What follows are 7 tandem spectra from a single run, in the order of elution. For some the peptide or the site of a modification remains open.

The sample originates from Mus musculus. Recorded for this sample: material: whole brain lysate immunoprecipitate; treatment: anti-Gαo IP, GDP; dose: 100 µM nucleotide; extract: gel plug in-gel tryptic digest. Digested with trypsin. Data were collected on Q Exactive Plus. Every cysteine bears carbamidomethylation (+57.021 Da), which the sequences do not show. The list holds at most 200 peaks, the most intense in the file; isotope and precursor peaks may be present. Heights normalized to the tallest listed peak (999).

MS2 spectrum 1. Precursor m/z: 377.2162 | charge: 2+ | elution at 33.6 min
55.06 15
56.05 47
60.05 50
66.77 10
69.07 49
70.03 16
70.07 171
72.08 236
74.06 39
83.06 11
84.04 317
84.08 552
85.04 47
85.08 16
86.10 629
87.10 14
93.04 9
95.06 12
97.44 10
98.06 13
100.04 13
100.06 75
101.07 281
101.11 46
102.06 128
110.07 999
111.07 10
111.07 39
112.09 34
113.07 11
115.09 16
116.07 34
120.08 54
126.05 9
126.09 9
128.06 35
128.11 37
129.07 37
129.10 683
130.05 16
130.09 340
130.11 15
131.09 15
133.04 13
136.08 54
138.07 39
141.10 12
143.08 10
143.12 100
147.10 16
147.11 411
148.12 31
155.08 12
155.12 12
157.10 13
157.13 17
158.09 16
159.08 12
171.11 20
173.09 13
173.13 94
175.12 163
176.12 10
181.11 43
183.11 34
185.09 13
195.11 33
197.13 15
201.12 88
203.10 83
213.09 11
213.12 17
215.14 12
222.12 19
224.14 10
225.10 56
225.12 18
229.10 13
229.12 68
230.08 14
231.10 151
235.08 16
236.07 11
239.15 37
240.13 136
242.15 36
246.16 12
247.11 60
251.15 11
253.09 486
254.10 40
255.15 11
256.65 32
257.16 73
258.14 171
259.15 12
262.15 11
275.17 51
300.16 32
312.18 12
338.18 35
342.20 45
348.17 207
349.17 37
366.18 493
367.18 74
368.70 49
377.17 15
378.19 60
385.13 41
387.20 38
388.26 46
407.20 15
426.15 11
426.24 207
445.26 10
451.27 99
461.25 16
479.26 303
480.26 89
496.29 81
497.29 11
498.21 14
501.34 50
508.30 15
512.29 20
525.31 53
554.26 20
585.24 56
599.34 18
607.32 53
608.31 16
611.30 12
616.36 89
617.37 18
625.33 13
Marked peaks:
mz,ion
147.11,y1 +K
275.17,y3 +AG
388.26,y4 +I
155.08,b2 +GP
366.18,b4 +PN
479.26,b5 +I
607.32,b7 +AG
129.10,y1-H2O
130.09,y1-NH3
257.16,y3-H2O
258.14,y3-NH3
348.17,b4-H2O
461.25,b5-H2O
224.14,a3
338.18,a4
451.27,a5
368.70,precursor-NH3++
242.15,int. IAG
70.07,Imm-P
84.08,Imm-K-NH3
86.10,Imm-L/I
101.11,Imm-K
85.08,Imm-K-NH3 M+1
87.10,Imm-L/I M+1
130.11,y1-H2O M+1
131.09,y1-NH3 M+1
148.12,y1 M+1
259.15,y3-NH3 M+1
349.17,b4-H2O M+1
367.18,b4 M+1
480.26,b5 M+1
Top hit: GPPNIAGK [0.90]

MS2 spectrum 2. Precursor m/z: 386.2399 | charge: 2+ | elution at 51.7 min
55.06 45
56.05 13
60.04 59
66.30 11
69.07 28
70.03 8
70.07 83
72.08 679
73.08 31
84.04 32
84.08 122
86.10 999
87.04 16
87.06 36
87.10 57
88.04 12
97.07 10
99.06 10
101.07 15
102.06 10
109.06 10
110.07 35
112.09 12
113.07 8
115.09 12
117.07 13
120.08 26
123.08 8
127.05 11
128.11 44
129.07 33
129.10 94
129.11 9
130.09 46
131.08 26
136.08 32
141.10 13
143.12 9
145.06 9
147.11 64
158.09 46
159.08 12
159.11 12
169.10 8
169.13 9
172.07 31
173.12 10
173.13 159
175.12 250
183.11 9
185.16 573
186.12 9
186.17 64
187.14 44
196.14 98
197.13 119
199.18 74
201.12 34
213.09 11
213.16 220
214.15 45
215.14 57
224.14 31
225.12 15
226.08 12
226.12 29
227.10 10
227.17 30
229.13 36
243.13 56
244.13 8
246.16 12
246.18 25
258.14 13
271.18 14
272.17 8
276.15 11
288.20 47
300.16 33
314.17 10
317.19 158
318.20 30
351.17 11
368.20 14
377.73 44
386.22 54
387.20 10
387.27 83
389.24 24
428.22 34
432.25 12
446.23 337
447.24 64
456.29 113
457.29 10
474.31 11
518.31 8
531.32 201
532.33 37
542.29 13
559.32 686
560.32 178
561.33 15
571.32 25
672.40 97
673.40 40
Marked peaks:
mz,ion
175.12,y1 +R
246.16,y2 +A
317.19,y3 +A
446.23,y4 +E
559.32,y5 +L
672.40,y6 +L
213.16,b2 +VL
158.09,y1-NH3
229.13,y2-NH3
300.16,y3-NH3
428.22,y4-H2O
542.29,y5-NH3
185.16,a2
199.18,int. LL-CO
215.14,int. LE-CO
225.12,int. LE-H2O
227.17,int. LL
243.13,int. LE
314.17,int. LEA
72.08,Imm-V
84.04,Imm-E-H2O
86.10,Imm-L/I
102.06,Imm-E
112.09,Imm-R-NH3
73.08,Imm-V M+1
87.10,Imm-L/I M+1
186.17,a2 M+1
318.20,y3 M+1
447.24,y4 M+1
560.32,y5 M+1
561.33,y5 M+2
673.40,y6 M+1
Top hit: VLLEAAR [0.70]; else VLIEAAR [0.25]
Leucine and isoleucine cannot be told apart here.

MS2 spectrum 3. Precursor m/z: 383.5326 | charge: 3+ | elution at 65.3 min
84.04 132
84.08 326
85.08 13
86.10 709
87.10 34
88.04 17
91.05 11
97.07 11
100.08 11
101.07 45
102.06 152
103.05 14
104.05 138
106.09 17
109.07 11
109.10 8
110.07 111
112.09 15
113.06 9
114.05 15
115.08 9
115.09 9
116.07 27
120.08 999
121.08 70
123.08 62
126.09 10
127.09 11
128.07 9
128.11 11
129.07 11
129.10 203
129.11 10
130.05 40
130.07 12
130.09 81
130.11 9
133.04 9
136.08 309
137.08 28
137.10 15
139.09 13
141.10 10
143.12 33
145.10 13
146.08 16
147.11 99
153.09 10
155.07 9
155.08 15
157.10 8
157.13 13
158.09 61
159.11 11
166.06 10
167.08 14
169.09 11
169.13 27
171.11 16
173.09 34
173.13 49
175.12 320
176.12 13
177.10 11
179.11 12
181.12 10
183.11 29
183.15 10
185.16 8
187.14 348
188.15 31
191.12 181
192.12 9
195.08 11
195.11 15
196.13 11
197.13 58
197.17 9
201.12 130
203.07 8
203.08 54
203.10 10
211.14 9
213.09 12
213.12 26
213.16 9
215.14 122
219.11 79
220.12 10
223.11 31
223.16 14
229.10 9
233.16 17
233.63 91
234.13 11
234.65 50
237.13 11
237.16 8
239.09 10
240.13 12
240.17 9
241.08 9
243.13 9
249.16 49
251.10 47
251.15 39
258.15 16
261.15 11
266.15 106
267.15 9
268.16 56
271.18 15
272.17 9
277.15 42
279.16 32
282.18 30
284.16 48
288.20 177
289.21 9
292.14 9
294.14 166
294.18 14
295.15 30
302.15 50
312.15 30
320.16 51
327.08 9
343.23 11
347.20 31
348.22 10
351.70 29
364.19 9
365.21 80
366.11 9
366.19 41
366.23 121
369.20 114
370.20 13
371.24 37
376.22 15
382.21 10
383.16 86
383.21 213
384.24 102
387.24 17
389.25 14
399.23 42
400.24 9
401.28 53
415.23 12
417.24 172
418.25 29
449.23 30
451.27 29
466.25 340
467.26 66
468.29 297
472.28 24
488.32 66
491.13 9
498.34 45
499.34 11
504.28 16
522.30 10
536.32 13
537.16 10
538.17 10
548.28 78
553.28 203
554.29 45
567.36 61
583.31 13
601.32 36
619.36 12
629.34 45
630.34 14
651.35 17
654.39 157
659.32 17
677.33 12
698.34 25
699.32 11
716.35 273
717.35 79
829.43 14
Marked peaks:
mz,ion
175.12,y1 +R
369.20,y3 +GH
466.25,y4 +P
233.63,y4++
553.28,y5 +S
716.35,y6 +Y
829.43,y7 +L
277.15,y7+++
219.11,b2 +FA
320.16,b3 +T
158.09,y1-NH3
449.23,y4-NH3
698.34,y6-H2O
699.32,y6-NH3
302.15,b3-H2O
415.23,b4-H2O
191.12,a2
127.09,int. PG-CO
145.10,int. AT-CO
155.08,int. PG
173.09,int. AT
187.14,int. TL-CO
197.13,int. TL-H2O
215.14,int. TL
223.11,int. YS-CO
251.10,int. YS
86.10,Imm-L/I
110.07,Imm-H
112.09,Imm-R-NH3
120.08,Imm-F
136.08,Imm-Y
87.10,Imm-L/I M+1
121.08,Imm-F M+1
137.08,Imm-Y M+1
176.12,y1 M+1
188.15,int. TL-CO M+1
192.12,a2 M+1
220.12,b2 M+1
370.20,y3 M+1
467.26,y4 M+1
554.29,y5 M+1
717.35,y6 M+1
Top hit: FATLYSPGHR [0.99]

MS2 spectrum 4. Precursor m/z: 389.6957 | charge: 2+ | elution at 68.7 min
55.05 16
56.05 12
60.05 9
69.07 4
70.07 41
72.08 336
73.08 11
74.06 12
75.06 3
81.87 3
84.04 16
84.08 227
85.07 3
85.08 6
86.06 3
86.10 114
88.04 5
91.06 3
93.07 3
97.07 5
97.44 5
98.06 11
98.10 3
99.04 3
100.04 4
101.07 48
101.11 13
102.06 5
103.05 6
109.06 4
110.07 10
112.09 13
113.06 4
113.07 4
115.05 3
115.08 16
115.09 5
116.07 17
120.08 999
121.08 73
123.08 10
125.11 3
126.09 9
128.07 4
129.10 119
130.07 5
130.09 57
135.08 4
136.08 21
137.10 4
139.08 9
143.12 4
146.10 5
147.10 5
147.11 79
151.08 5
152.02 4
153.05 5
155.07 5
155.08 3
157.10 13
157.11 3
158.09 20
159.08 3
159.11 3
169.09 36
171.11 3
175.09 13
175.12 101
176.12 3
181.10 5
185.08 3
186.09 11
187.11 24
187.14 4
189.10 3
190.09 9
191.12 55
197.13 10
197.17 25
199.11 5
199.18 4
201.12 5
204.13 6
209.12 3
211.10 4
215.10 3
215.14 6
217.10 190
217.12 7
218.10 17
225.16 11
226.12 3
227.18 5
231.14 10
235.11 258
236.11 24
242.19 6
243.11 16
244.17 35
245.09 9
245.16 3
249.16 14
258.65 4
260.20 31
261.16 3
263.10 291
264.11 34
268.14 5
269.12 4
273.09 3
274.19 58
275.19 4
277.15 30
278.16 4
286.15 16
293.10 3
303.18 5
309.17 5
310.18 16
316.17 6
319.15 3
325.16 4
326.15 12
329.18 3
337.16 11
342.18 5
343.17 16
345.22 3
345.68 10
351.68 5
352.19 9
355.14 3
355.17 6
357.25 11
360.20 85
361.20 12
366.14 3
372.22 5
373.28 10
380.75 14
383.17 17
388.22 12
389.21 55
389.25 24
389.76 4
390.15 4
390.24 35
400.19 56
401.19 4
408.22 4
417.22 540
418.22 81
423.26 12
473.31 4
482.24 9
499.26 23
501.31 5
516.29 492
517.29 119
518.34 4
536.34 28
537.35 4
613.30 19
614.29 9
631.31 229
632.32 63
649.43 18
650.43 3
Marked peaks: no ion series assigned
Top hit: not identified

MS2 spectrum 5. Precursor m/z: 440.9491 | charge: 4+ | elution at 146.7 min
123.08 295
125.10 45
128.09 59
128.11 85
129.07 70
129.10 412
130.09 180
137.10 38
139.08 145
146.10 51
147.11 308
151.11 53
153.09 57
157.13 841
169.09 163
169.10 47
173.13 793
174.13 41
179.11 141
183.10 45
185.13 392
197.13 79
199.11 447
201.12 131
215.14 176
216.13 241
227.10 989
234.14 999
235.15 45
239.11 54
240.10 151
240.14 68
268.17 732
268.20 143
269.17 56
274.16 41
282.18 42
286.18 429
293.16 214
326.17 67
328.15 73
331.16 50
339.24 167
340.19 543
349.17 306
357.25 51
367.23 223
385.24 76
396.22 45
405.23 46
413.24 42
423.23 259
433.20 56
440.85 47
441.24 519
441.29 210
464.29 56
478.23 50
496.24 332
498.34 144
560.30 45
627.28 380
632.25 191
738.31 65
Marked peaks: no ion series assigned
Top hit: no reliable match

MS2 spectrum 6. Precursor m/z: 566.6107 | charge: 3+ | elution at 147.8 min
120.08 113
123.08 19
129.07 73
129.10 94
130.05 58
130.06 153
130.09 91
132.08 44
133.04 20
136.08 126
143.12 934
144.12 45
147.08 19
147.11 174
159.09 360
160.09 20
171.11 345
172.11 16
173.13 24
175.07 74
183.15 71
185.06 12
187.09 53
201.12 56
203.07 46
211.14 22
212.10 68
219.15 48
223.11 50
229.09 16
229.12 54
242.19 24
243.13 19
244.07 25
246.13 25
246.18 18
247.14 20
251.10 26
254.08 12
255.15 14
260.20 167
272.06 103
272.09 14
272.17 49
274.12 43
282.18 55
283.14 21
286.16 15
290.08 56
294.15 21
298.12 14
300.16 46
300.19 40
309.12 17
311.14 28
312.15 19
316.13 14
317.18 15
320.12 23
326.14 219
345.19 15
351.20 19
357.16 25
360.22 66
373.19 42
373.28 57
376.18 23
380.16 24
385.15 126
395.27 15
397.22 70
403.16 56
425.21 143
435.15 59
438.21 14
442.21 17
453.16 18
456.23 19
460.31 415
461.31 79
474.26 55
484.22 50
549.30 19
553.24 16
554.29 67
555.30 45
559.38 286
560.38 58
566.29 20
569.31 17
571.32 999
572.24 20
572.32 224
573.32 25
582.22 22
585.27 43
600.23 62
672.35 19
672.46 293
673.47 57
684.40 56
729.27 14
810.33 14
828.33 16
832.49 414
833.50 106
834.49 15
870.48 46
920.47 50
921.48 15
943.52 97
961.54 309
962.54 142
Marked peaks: no ion series assigned
Top hit: no confident match

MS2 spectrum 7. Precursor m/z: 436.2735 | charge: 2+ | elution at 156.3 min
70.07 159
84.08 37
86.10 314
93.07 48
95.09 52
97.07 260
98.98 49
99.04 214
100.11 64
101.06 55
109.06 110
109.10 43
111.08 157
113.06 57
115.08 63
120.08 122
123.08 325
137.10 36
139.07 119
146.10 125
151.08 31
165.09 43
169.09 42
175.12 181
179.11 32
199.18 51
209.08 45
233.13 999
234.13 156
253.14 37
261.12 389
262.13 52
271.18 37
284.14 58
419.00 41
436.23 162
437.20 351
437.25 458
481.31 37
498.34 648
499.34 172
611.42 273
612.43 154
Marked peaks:
mz,ion
175.12,y1 +R
498.34,y4 +PLL
611.42,y5 +L
261.12,b2 +M[Oxidation]L
271.18,y2-NH3
481.31,y4-NH3
233.13,a2
70.07,Imm-P
86.10,Imm-L/I
234.13,a2 M+1
262.13,b2 M+1
499.34,y4 M+1
612.43,y5 M+1
Top hit: M[Oxidation]LLPLLR [0.85]; else anything else [0.15]